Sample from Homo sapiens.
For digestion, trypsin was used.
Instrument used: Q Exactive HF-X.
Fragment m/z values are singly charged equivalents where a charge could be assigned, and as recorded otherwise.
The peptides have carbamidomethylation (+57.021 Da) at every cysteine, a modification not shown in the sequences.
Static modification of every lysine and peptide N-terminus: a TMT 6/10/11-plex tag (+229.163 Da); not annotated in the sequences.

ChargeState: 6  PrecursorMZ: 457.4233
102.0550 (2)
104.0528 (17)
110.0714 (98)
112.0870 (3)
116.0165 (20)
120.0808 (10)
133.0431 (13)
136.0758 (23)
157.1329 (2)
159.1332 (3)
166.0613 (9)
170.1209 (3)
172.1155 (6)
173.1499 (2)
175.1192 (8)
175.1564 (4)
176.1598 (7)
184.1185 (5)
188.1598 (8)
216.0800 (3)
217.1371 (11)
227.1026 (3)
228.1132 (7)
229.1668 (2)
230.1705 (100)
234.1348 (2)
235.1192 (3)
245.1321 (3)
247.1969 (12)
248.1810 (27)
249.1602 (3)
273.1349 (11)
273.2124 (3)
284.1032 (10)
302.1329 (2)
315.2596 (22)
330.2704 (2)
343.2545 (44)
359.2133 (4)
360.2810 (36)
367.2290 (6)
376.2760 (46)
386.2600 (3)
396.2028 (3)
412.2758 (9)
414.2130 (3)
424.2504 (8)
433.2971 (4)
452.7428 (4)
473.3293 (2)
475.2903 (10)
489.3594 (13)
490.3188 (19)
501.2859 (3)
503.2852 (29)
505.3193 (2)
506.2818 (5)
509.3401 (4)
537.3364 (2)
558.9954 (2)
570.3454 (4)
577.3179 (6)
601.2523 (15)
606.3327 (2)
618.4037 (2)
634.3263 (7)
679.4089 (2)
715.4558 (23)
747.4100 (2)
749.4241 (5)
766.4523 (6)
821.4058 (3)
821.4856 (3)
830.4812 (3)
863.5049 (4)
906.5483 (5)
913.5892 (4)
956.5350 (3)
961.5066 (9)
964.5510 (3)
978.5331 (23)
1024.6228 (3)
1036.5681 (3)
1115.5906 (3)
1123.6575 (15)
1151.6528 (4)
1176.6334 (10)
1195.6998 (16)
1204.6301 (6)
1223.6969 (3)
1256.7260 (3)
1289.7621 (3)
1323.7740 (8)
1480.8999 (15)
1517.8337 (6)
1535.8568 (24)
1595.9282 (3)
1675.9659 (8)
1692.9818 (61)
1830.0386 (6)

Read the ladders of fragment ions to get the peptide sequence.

With a charge of 6+, the precursor at m/z 457.4233 amounts to 2738.496 Da as a neutral molecule.

The y series goes from the C-terminus, and its starting value is water plus a proton (19.018):
y1 376.2760: +357.2582 = K(+229.16)
y2 489.3594: +113.0834 = L/I
y3 618.4037: +129.0443 = E
y4 715.4558: +97.0521 = P
y5 830.4812: +115.0254 = D
y 1480.8999: +650.4187 = a stretch that the mass alone does not identify
y 1595.9282: +115.0283 = D
y 1692.9818: +97.0536 = P
y 1830.0386: +137.0568 = H
MH+ - last y ion: 909.46 = a stretch that the mass alone does not identify

Here is the b series, read from the N-terminus and starting from a proton (1.007):
b1 343.2545: +342.2472 = L/I with the terminal +229.16
b2 503.2852: +160.0307 = C(+57.02)
b3 634.3263: +131.0411 = M
b4 747.4100: +113.0837 = L/I

From b 747.4100, y 1830.0386 and the neutral mass: 163.06 = Y

These steps get as far as LCMLYHPD{650.4187}DPELK, leaving the gaps open. Mass does not tell L from I, so L stands for either.

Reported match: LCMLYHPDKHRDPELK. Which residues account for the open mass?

- K[TMT6plex]HR: calculated 650.418, observed 650.4187
The whole peptide comes to 2738.497 Da, against 2738.496 measured.

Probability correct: 99%
What each peak is: 102.0550 (imm E), 104.0528 (imm M), 110.0714 (imm H), 112.0870 (imm R-NH3), 133.0431 (imm C(cam)), 136.0758 (imm Y), 217.1371 (ML-CO internal), 227.1026 (PE internal), 230.1705 (cleaved tag), 235.1192 (HP internal), 245.1321 (ML internal), 315.2596 (a1), 343.2545 (b1), 376.2760 (y1), 414.2130 (LYH internal), 475.2903 (a2), 489.3594 (y2), 503.2852 (b2), 570.3454 (PDK internal), 606.3327 (a3), 618.4037 (y3), 634.3263 (b3), 715.4558 (y4), 747.4100 (b4), 766.4523 (DKHR internal), 830.4812 (y5), 863.5049 (PDKHR internal), 978.5331 (PDKHRD internal), 1480.8999 (y8), 1595.9282 (y9), 1675.9659 (y10-NH3), 1692.9818 (y10), 1830.0386 (y11)